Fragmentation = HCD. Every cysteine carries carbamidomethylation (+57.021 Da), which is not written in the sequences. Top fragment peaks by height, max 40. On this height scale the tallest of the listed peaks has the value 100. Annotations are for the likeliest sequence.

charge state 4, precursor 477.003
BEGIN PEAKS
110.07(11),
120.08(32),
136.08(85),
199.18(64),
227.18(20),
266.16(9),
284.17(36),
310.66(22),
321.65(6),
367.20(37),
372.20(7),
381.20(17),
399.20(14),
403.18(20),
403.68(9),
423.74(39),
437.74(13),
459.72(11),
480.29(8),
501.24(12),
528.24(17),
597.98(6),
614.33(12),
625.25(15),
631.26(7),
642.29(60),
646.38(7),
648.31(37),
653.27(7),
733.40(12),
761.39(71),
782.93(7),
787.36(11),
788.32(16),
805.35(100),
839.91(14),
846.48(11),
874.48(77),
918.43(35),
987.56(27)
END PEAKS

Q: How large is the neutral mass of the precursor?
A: In daltons, 1903.983, from (m/z − 1.00728) × 4.

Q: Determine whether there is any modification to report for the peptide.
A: None.

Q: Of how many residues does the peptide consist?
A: 15 residues long.

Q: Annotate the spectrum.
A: [(284.17, "y2 +HK"), (399.20, "y3 +D"), (528.24, "y4 +E"), (642.29, "y5 +N"), (321.65, "y5^2"), (805.35, "y6 +Y"), (403.18, "y6^2"), (918.43, "y7 +I"), (459.72, "y7^2"), (839.91, "y13^2"), (597.98, "y14^3 +L"), (227.18, "b2 +LL"), (874.48, "b7"), (437.74, "b7^2"), (987.56, "b8 +L"), (266.16, "y2-H2O"), (625.25, "y5-NH3"), (788.32, "y6-NH3"), (199.18, "a2"), (846.48, "a7"), (501.24, "internal-DTRQ"), (110.07, "imm(H)"), (120.08, "imm(F)"), (136.08, "imm(Y)")]

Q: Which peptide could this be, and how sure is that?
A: LLDTRQFLIYNEDHK
Assignment confidence: confident, 99%

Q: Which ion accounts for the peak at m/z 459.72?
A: m/z 459.72 is identified as y7^2, representing the last 7 residues (IYNEDHK), charge 2+.